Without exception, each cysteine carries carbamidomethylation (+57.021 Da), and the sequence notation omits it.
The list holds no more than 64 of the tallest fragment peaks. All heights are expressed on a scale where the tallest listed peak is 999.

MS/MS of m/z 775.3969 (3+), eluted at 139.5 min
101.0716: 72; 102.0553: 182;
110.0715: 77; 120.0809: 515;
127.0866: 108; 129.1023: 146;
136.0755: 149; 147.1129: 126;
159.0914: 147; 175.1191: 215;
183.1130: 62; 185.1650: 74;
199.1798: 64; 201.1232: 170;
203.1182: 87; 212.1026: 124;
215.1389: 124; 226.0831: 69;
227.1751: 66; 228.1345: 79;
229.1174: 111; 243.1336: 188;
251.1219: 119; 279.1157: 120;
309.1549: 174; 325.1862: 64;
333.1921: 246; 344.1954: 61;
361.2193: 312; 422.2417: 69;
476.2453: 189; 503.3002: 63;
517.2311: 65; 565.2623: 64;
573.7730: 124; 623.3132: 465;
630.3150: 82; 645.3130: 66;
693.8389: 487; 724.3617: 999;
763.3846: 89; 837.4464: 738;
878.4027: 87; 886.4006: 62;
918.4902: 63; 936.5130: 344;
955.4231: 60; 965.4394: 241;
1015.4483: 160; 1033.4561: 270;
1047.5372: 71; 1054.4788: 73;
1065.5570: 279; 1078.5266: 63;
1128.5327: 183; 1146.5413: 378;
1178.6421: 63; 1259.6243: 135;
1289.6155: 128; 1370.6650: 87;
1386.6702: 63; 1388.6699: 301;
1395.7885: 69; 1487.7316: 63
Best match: ENDIERFELLEVLTFDSVR
Conf.: confident, 99%
Theoretical neutral mass: 2323.1696 Da
Explained intensity: 67%
Bond coverage: 10 of 18
Precursor neutral mass: 2323.169 Da
Fragment annotation: 102.0553 a1 | 120.0809 Imm-F | 175.1191 y1 | 199.1798 internal LL-CO | 201.1232 internal DI-CO | 215.1389 internal LT | 226.0831 b2-H2O | 227.1751 internal LL | 229.1174 internal DI | 243.1336 internal IE | 344.1954 y3-NH3 | 361.2193 y3 | 476.2453 y4 | 517.2311 b8++ | 565.2623 b9-NH3++ | 573.7730 b9++ | 623.3132 y5 | 630.3150 b10++ | 724.3617 y6 | 837.4464 y7 | 886.4006 b7-H2O | 936.5130 y8 | 1015.4483 b8-H2O | 1033.4561 b8 | 1047.5372 y9-H2O | 1065.5570 y9 | 1128.5327 b9-H2O | 1146.5413 b9 | 1178.6421 y10 | 1259.6243 b10 | 1370.6650 b11-H2O | 1388.6699 b11 | 1487.7316 b12

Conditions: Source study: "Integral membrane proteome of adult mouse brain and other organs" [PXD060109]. The biological source of the sample is Mus musculus. Sample details: genotype: wild type; material: lung; extract: integral membrane fraction (carbonate-extracted); time: adult. The protease used was trypsin.